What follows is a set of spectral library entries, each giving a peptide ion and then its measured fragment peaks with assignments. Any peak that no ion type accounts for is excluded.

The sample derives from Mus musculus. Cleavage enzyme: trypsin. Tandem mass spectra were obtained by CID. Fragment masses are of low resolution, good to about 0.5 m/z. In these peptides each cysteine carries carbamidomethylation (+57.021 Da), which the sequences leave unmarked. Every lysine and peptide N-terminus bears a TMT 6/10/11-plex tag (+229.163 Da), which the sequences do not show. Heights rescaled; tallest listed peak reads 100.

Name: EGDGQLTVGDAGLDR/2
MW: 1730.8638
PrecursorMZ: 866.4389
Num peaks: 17
331.22 2 a1
359.28 4 b1
531.24 87 y5 or b3
716.09 5 b5
802.36 12 y8
829.38 8 b6
857.50 22 precursor-H2O++
912.42 10 b7-H2O
930.29 3 b7
1011.47 3 b8-H2O
1016.42 2 y10
1029.35 6 b8
1086.51 2 b9
1201.61 100 y12
1373.54 6 y14
1557.67 13 b14
1558.65 3 b14 isotope
P(correct): 0.99

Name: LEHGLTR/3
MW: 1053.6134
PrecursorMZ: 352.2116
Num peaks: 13
110.07 18 imm(H)
175.13 4 y1
276.18 10 y2
292.13 23 y5++
305.19 88 b3++
333.78 34 b4++
343.35 15 b1
346.24 75 precursor-H2O+++
389.22 17 y3
431.77 10 b6-H2O++
446.12 100 y4
447.26 10 y4 isotope
472.24 73 b2
P(correct): 0.99

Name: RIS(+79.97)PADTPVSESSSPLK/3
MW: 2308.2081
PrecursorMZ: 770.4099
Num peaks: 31
376.16 5 y1
426.29 12 b6-H3PO4++
475.36 23 b6++
568.11 16 b3-H3PO4 or y3-H2O
586.31 29 y3
587.30 7 y3 isotope
623.79 4 b9++
673.23 9 y4
674.30 5 y4 isotope
680.85 7 y11++
682.96 3 b11-H3PO4++
723.07 9 b11-H2O++ or b11-NH3++
726.30 5 b12-H3PO4++
731.99 33 b11++
737.91 100 precursor-H3PO4+++
760.16 10 y5
763.02 3 b4
764.43 25 precursor-H2O+++
813.48 9 b14-H3PO4++ or y14-H2O++
818.61 7 b13++
822.50 20 y14++
847.12 13 y6
853.18 16 b14-H2O++
862.61 10 b14++
949.21 6 b6
950.21 4 b6 isotope
967.38 5 b16++
1063.31 3 y8
1259.49 3 y10
1360.45 5 y11
1361.41 5 y11 isotope
P(correct): 0.99

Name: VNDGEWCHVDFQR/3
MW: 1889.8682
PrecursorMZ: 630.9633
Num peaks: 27
401.16 38 y6++
442.95 5 b2
450.15 45 y3
451.18 9 y3 isotope
465.54 10 b6++
481.31 13 y7++
558.06 68 b3
559.05 10 b3 isotope
565.10 65 y4
566.20 14 y4 isotope
574.25 59 y8++
614.12 48 b8++
624.95 49 precursor-H2O+++
664.04 100 y5
667.27 91 y10++
721.25 80 b10++
744.11 75 b5
745.02 16 b5 isotope
781.75 6 y12++
794.70 7 b11++
801.12 58 y6
802.19 12 y6 isotope
859.12 11 b12++
930.24 27 b6
931.34 4 b6 isotope
961.12 16 y7
962.14 5 y7 isotope
P(correct): 0.99